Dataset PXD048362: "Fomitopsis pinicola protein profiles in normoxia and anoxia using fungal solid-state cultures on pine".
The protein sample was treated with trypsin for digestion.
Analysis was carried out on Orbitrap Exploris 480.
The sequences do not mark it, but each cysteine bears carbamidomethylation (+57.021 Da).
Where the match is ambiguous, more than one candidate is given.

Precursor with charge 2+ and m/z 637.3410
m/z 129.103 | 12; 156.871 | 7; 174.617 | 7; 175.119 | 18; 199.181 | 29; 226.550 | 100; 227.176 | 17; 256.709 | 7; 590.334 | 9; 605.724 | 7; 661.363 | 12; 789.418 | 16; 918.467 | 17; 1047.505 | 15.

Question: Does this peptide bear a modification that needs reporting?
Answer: None.

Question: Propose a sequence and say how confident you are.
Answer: LLEEQASSLQR, 99%

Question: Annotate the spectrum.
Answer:
175.12  y1
199.18  a2
227.18  b2
590.33  y5
661.36  y6
789.42  y7
918.47  y8
1047.51  y9